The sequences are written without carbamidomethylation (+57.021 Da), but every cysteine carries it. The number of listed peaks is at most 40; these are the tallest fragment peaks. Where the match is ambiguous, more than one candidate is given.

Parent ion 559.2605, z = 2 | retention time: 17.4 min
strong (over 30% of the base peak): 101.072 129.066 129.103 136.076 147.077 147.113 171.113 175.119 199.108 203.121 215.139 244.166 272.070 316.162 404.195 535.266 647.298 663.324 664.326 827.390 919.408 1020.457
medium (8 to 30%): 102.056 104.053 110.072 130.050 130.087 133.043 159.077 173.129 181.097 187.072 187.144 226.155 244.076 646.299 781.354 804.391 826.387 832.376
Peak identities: [(147.113, "y1"), (244.166, "y2"), (404.195, "y3"), (647.298, "y5"), (832.376, "y7"), (919.408, "y8"), (1020.457, "y9"), (199.108, "b2"), (129.103, "y1-H2O"), (130.087, "y1-NH3"), (226.155, "y2-H2O"), (181.097, "b2-H2O"), (171.113, "a2"), (101.072, "imm Q"), (133.043, "imm C(cam)")]
Best hit: PTSGQGWCPK
Match confidence: high
Modifications: only the fixed ones; Intensity explained: 44%; Cleavages seen: 7 of 9; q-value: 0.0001; Residues the ladder does not order: G4-Q5, G6-W7

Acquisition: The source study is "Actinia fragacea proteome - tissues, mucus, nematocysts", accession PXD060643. The sample originates from Actinia fragacea. Recorded for this sample: extract: SDT buffer protein extract, trypsin digest. The protease here was trypsin. MS2 spectra: HCD, acquired on Q Exactive HF.